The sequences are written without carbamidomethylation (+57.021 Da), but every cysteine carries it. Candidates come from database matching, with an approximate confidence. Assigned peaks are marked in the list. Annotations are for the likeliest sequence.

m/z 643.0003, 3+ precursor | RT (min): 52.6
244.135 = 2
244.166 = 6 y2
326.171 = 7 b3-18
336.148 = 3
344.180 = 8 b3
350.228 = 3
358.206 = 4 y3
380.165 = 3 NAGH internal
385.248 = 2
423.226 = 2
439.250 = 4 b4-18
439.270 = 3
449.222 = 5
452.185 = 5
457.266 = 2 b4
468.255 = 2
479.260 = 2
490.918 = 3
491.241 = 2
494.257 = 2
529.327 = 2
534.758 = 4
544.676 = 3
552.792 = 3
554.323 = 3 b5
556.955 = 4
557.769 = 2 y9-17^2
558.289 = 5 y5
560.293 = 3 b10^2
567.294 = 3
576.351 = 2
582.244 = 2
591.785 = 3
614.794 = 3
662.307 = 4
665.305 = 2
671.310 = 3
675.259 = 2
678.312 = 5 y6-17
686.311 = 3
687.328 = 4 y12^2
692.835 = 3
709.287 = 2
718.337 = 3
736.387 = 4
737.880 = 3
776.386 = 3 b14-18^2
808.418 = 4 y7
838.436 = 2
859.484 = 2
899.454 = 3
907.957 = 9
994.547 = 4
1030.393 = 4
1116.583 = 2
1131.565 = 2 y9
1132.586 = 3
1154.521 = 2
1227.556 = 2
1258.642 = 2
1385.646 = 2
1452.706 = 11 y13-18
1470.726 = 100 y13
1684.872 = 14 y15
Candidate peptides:
1. LETIPNAGHWLHAENPK, almost certain, 99%
Modified residues: none | Elemental formula: C87H131N25O25 | Theoretical neutral mass: 1925.9748 Da | Precursor error: +2.2 ppm | Explained intensity: 59% | Backbone bonds with an ion: 9 of 16 | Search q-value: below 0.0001

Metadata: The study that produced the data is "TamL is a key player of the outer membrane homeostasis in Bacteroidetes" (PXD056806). The biological material was derived from Flavobacterium johnsoniae. Sample details: medium: CYE medium. The protein sample was treated with trypsin for digestion. The spectra were recorded on timsTOF Pro.